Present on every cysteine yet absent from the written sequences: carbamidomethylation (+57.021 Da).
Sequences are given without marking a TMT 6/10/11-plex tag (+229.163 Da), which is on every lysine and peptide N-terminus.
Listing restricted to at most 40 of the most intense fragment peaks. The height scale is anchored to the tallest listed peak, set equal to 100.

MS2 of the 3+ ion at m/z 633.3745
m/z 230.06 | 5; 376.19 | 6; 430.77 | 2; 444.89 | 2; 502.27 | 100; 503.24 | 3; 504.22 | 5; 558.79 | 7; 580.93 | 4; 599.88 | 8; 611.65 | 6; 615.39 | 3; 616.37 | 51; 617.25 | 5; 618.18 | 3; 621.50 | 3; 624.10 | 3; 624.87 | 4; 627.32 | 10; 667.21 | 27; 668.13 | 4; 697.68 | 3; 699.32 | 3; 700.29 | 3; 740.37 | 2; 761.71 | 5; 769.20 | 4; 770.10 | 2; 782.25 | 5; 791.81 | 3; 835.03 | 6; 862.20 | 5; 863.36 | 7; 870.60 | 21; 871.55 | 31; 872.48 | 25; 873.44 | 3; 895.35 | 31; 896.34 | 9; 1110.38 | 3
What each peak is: 376.19 is y1, 502.27 is b5^2+, 504.22 is y2, 558.79 is b6^2+, 616.37 is b7^2+, 627.32 is p-18^3+, 667.21 is y3, 668.13 is y3 iso1, 697.68 is b8^2+, 761.71 is b9^2+, 782.25 is y4, 895.35 is y5, 896.34 is y5 iso1
Rank 1: MGKIDIDYQK - 0.99
Modified residues: only the fixed ones
Molecular formula: C77[13C]12H147N16[15N]3O23S
Calculated monoisotopic mass: 1897.0952 Da
Intensity explained: 61%
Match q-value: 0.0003
Protein's organism: Homo sapiens
Measured neutral mass: 1897.102 Da

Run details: Sample organism: Homo sapiens. enzyme=trypsin. Instrument: Orbitrap Fusion Lumos (fragmentation by CID). Fragment masses are of low resolution, good to about 0.5 m/z.